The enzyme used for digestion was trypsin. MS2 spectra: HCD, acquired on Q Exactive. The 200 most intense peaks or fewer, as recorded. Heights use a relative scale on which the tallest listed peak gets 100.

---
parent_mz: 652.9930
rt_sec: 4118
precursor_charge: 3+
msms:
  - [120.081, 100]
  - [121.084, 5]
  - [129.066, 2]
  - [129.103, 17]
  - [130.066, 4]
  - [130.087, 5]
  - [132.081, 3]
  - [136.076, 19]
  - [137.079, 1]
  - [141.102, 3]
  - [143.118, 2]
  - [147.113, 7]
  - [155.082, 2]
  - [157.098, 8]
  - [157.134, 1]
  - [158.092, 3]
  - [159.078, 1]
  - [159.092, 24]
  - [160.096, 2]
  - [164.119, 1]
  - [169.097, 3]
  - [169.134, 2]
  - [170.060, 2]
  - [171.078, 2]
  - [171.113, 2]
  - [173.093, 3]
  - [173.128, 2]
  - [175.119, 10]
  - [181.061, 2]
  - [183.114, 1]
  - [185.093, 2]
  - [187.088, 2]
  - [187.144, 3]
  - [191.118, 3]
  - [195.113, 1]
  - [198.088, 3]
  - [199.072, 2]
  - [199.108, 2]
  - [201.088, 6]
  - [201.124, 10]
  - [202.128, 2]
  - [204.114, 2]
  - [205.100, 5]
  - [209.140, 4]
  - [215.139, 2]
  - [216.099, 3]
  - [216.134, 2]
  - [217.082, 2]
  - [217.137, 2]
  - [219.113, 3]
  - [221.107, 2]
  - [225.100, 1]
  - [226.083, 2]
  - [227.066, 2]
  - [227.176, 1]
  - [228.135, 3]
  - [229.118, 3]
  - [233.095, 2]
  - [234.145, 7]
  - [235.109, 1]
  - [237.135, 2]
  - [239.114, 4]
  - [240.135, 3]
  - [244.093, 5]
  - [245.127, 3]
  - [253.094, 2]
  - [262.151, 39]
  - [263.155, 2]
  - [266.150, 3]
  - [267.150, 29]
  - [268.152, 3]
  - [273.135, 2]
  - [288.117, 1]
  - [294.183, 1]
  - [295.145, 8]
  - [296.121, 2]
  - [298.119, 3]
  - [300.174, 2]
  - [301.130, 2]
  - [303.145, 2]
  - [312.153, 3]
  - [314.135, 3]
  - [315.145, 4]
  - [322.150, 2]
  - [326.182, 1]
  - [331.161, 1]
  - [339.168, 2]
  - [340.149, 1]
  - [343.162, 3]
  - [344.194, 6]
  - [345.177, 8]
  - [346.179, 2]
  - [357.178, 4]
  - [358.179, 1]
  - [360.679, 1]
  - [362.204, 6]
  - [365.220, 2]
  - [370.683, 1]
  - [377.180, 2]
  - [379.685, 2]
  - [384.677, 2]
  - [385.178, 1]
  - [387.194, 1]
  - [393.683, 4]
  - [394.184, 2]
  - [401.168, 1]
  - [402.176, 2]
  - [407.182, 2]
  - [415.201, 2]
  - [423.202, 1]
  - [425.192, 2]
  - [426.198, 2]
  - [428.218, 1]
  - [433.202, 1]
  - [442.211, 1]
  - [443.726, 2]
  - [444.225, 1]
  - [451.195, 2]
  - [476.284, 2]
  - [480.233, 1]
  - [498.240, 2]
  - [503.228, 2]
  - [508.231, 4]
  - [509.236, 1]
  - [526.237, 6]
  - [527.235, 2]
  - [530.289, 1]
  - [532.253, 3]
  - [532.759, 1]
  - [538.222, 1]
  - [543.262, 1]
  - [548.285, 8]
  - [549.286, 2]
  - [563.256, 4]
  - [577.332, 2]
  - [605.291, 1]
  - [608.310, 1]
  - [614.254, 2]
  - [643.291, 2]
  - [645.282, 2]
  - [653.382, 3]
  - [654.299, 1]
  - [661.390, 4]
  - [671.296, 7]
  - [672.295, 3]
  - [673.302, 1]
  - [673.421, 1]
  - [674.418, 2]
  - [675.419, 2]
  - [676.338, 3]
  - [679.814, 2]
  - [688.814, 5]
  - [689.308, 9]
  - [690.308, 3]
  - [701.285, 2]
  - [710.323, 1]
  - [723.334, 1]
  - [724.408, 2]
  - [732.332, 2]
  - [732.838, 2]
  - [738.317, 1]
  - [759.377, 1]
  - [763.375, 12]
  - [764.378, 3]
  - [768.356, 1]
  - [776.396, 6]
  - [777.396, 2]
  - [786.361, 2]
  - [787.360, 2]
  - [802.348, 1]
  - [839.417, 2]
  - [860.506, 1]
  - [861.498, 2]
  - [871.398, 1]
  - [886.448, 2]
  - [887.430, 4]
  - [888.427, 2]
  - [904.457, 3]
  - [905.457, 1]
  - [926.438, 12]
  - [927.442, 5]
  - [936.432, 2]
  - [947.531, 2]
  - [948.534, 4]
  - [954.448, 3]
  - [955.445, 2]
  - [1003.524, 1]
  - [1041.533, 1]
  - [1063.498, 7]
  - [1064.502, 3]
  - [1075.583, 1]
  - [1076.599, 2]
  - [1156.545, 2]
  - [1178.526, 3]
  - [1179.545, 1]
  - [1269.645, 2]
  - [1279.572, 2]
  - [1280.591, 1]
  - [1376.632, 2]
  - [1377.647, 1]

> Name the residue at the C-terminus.
Lysine (K)

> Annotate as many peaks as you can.
147.113 is y1, 234.145 is y2, 362.204 is y3, 548.285 is y4, 776.396 is y6, 904.457 is y7, 1003.524 is y8, 425.192 is b3, 526.237 is b4, 689.308 is b5, 786.361 is b6, 393.683 is b6^2, 442.211 is b7^2, 954.448 is b8, 129.103 is y1-H2O, 130.087 is y1-NH3, 216.134 is y2-H2O, 344.194 is y3-H2O, 345.177 is y3-NH3, 173.093 is y3-NH3^2, 759.377 is y6-NH3, 886.448 is y7-H2O, 887.430 is y7-NH3, 443.726 is y7-H2O^2, 407.182 is b3-H2O, 508.231 is b4-H2O, 671.296 is b5-H2O, 768.356 is b6-H2O, 384.677 is b6-H2O^2, 433.202 is b7-H2O^2, 936.432 is b8-H2O, 1279.572 is b11-NH3, 266.150 is int(PPA), 343.162 is int(VQD), 357.178 is int(QDL), 358.179 is int(YPP), 365.220 is int(PPAV), 402.176 is int(HTY), 415.201 is int(DLW), 503.228 is int(THTY), 608.310 is int(PPAVQD), 136.076 is immonium Y, 159.092 is immonium W, 137.079 is immonium Y isotope, 160.096 is immonium W isotope, 346.179 is y3-NH3 isotope, 385.178 is b6-H2O^2 isotope, 394.184 is b6^2 isotope, 444.225 is y7-H2O^2 isotope, 509.236 is b4-H2O isotope, 527.235 is b4 isotope, 549.286 is y4 isotope, 672.295 is b5-H2O isotope, 673.302 is b5-H2O 2nd isotope, 690.308 is b5 isotope, 777.396 is y6 isotope, 787.360 is b6 isotope, 888.427 is y7-NH3 isotope, 905.457 is y7 isotope, 955.445 is b8 isotope

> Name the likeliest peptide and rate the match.
WTHTYPPAVQDLWQSK, very high, 99%